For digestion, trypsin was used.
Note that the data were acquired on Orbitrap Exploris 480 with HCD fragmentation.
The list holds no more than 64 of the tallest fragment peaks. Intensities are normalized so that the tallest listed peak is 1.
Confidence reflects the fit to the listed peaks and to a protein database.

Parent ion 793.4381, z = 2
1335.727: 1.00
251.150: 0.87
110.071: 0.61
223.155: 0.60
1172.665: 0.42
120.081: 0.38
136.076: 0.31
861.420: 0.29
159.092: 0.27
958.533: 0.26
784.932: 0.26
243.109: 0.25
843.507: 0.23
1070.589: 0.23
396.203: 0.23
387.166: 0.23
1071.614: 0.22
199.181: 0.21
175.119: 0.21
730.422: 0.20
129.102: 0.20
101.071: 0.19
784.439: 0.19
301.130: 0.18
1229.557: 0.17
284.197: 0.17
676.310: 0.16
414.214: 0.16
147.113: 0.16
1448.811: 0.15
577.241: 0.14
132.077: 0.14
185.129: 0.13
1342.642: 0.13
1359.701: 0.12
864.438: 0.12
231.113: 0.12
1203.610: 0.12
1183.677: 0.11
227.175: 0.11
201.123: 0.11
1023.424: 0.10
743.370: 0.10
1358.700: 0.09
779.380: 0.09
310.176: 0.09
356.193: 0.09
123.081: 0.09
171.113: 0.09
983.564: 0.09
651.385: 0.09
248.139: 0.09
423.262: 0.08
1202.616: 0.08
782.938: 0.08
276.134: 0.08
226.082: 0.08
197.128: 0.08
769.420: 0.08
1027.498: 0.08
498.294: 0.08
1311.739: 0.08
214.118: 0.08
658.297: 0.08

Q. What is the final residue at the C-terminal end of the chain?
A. R (arginine).

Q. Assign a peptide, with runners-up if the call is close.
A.
* HLYTLDLGALVAGSR, 99%

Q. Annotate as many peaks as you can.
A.
ion	m/z
y1 +R	175.119
y8	730.422
y9 +L	843.507
y10 +D	958.533
y11 +L	1071.614
y12 +T	1172.665
y13 +Y	1335.727
y14 +L	1448.811
b2 +HL	251.150
b3 +Y	414.214
b6 +TLD	743.370
b3-H2O	396.203
a2	223.155
precursor-H2O^2	784.439
precursor-NH3^2	784.932
int(LG)	171.113
int(AL)	185.129
int(ALV)	284.197
immonium H	110.071
immonium Y	136.076

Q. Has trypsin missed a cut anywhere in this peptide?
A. Zero missed sites.

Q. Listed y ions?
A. y1, y8, y9, y10, y11, y12, y13 and y14.

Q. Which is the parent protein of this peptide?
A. ATP-dependent Clp protease ATP-binding subunit (C0Q91_18415, A0A2A2UBI5, Streptomyces albidoflavus), residues 243 to 257 (other genes whose proteins hold it: 1).